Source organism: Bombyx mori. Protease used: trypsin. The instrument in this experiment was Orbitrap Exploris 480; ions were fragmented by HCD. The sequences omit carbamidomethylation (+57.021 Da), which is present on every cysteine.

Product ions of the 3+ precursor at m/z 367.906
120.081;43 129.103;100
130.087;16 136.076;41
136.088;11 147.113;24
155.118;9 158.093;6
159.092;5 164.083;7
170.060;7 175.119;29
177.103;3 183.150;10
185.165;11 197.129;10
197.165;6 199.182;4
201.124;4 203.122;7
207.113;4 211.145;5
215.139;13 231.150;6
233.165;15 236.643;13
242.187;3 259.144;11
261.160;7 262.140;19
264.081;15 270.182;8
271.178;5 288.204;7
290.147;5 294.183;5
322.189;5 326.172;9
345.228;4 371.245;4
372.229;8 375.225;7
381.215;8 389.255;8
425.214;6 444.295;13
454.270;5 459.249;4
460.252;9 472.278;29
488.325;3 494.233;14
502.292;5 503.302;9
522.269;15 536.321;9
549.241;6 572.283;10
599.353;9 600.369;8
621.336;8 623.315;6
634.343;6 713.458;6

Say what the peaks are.
147.113	y1
262.140	y2
375.225	y3
472.278	y4
236.643	y4++
600.369	y5
713.458	y6
389.255	b3
129.103	y1-H2O
130.087	y1-NH3
454.270	y4-H2O
259.144	b2-NH3
371.245	b3-H2O
372.229	b3-NH3
326.172	int PID
120.081	immonium F

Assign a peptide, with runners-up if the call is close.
{"KFIIKPIDK": "99%"}

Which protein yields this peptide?
Moesin/ezrin/radixin homolog 1 (A0A8R1WN82), residues 257 to 265; number of other genes with the same peptide: 1.

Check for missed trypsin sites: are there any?
The number of missed sites is 1: after K1.

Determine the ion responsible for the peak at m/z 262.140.
The annotation at m/z 262.140 is y2, which stands for the last 2 residues (DK), charge 1+.